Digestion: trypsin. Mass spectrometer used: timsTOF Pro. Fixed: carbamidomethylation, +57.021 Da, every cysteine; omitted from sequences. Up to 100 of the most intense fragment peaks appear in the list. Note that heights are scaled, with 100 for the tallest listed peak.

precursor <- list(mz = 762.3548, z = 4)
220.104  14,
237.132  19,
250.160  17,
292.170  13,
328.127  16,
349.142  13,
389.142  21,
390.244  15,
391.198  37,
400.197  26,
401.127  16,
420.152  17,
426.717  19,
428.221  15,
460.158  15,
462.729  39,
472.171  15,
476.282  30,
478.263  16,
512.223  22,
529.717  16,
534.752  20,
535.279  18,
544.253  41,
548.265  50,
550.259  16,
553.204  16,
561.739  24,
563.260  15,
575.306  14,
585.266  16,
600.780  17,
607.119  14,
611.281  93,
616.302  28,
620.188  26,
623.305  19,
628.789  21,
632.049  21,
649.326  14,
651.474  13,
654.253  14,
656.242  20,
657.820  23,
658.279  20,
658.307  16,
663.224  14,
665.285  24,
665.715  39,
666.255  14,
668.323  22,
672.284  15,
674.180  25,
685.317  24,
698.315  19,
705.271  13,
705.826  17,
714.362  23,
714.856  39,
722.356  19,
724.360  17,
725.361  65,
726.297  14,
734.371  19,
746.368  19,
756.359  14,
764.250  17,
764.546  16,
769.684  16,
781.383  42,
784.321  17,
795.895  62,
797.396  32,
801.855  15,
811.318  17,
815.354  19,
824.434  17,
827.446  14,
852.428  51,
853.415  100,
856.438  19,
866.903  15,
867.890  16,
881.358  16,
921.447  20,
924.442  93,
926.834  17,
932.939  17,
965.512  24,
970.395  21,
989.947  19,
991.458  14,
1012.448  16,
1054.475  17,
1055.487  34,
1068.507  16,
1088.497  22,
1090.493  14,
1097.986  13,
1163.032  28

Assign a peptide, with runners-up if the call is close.
VHYPNIGASEDCLYLNIYAPAHADAGSK, probability 0.99

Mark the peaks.
- b2, 237.132
- b7(2+), 391.198
- b3, 400.197
- b8(2+), 426.717
- y10(2+), 462.729
- int HYPN, 512.223
- b10(2+), 534.752
- y11(2+), 544.253
- y6, 548.265
- b5, 611.281
- y13(2+), 657.820
- b12(2+), 672.284
- y7, 685.317
- y14(2+), 714.362
- b6, 724.360
- y8, 756.359
- b7, 781.383
- y15(2+), 795.895
- b14-NH3(2+), 801.855
- a8, 824.434
- b8, 852.428
- y9, 853.415
- b15(2+), 866.903
- b9-H2O, 921.447
- y10, 924.442
- y18(2+), 989.947
- y19(2+), 1054.475
- b10, 1068.507
- b19-H2O(2+), 1088.497
- y20(2+), 1097.986

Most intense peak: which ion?
The identity of the m/z 853.415 peak is y9: the last 9 residues (PAHADAGSK), charge 1+.

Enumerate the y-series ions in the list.
y6, y7, y8, y9, y10, y11, y13, y14, y15, y18, y19 and y20.

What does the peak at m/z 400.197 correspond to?
m/z 400.197: b3, the first 3 residues (VHY), charge 1+.

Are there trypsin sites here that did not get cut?
No missed cleavages.